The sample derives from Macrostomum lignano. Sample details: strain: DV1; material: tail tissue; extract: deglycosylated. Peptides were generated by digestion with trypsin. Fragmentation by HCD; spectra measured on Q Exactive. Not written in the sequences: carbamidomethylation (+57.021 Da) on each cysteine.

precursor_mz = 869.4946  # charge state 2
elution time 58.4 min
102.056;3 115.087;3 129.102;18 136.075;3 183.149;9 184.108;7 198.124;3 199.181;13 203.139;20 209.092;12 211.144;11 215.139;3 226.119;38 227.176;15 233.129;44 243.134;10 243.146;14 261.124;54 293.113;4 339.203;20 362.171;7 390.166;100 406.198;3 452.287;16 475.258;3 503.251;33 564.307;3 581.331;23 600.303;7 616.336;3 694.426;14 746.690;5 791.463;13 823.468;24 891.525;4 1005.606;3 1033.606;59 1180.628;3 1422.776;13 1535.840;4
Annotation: 203.139 y2 | 243.146 b2 | 694.426 b6 | 823.468 b7 | 1033.606 b9 | 1422.776 b12 | 1535.840 b13 | 226.119 b2-NH3 | 1005.606 a9 | 339.203 internal-PQL | 390.166 internal-PYE | 406.198 internal-YEL | 452.287 internal-PQLL | 503.251 internal-LPYE | 581.331 internal-PQLLE | 600.303 internal-PLPYE | 616.336 internal-PYELI | 102.056 imm E | 136.075 imm Y
Potential peptides:
1. NKPQLLEPLPYELIA - 99%
Mods: none | Formula: C82H132N18O23 | Calculated mass: 1736.9713 Da | Error: +1.9 ppm | Explained intensity: 62% | Bonds covered: 6 of 14 | Observed mass: 1736.975 Da | Residues whose order the peaks leave open: N1-K2, P3-L6, P8-L9, P10-E12, I14-A15